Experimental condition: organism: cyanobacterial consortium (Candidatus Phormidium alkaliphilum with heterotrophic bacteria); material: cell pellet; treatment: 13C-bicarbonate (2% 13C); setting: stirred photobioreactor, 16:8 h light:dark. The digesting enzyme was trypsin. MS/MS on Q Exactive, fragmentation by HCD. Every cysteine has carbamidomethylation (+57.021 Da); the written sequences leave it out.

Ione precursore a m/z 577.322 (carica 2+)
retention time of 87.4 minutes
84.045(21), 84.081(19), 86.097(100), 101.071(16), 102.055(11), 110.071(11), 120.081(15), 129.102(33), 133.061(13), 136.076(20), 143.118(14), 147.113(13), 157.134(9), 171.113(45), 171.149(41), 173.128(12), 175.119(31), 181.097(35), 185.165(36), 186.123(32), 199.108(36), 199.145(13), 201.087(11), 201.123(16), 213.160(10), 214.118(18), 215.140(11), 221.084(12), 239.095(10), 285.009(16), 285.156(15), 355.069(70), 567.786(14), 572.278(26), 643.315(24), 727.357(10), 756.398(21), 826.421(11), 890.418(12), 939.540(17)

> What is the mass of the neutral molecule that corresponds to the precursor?
Mass (neutral) 1152.629 Da, computed as (m/z − 1.00728) × 2.

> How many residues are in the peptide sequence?
Its length is 11 residues.

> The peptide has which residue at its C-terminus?
Arginine, i.e. R.

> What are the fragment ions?
- 175.119: y1
- 572.278: y5
- 643.315: y6
- 756.398: y7
- 171.113: b2
- 143.118: a2
- 285.156: int(GVQ)
- 84.045: Imm-E-H2O
- 86.097: Imm-L/I
- 101.071: Imm-Q
- 102.055: Imm-E

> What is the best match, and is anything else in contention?
IGVQLAPNGER
Certainty: very strong

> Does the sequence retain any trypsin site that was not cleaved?
None present.

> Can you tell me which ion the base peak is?
m/z 86.097, ion Imm-L/I, the immonium ion of leucine or isoleucine.